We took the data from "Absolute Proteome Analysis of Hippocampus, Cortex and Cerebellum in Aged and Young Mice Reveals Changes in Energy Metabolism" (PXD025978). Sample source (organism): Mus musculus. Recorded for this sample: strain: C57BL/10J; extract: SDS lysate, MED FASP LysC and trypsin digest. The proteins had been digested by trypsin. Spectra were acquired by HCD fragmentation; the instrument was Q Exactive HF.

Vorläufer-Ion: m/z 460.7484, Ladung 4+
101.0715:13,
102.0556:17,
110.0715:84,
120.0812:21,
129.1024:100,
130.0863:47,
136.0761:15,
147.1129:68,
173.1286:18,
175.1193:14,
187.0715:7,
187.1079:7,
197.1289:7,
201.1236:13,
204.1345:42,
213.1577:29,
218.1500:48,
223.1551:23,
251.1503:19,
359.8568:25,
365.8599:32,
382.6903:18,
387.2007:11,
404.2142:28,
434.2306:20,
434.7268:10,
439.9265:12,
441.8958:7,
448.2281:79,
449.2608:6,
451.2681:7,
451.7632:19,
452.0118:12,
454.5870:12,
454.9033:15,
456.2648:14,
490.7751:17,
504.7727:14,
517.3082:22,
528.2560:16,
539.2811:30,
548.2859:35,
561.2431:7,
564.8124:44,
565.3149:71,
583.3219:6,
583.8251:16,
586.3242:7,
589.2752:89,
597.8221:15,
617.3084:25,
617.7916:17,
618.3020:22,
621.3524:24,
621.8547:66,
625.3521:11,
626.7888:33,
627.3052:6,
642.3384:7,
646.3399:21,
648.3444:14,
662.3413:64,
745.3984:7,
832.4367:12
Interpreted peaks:
y1-H2O	129.1024
immonium H	110.0715
b7^2	448.2281
y1	147.1129
b11^2	662.3413
y2	218.1500
y1-NH3	130.0863
b9^2	548.2859
b9^3	365.8599
b9-H2O^2	539.2811
y4	404.2142
y6	646.3399
immonium E	102.0556
b10^2	597.8221
b8^2	504.7727
y2-NH3	201.1236
immonium Q	101.0715
y8	832.4367
b3	387.2007
b11^3	441.8958
Putative IDs:
1. RTESRQHLSVELADAK: 99%
Precursor mass error: +2.5 ppm
Share of listed intensity explained: 45%
Backbone bonds with an ion: 9 of 15
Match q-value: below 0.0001
Precursor neutral mass: 1838.964 Da